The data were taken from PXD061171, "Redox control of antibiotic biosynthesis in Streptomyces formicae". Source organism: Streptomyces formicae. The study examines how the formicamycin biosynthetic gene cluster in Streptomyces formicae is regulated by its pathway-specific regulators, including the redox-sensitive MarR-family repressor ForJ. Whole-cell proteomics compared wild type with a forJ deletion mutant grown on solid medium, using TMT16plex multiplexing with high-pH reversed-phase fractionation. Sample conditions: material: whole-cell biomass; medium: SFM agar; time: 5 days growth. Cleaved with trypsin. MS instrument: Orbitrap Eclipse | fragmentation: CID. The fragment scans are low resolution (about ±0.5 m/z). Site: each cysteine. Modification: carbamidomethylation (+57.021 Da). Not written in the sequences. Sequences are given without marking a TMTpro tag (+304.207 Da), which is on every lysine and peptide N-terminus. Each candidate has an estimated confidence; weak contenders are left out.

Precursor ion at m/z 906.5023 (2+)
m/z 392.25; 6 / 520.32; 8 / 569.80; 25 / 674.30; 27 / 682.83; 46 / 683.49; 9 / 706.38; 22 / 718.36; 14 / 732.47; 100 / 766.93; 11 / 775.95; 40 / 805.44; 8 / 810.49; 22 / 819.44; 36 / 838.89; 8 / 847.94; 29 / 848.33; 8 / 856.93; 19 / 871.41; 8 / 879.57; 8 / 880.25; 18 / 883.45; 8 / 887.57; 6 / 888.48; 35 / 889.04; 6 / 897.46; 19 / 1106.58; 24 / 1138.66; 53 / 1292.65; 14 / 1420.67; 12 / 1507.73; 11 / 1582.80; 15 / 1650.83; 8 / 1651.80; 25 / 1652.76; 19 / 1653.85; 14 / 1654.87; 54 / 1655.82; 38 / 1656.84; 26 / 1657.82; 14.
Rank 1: SGAGEKPEVSSGV
Reliability: very strong, 99%
Molecular formula: C65[13C]14H132N16[15N]4O27
Calculated mass: 1810.9922 Da
Precursor mass error: -1.2 ppm
Intensity explained: 54%
Cleavages seen: 8 of 12
Protein: Integral membrane protein (KY5_2441c, A0A291Q6X1)
Order taken from the database: G2-A3, G4-E5, P7-V9
Annotated peaks:
674.30: y7
1106.58: y8
1292.65: y10
1420.67: y12
392.25: b1
520.32: b3
706.38: b5
1138.66: b6
569.80: b6^2
732.47: b9^2
775.95: b10^2
819.44: b11^2
847.94: b12^2
766.93: b10-H2O^2
682.83: y11^2 or b8^2
897.46: precursor-H2O^2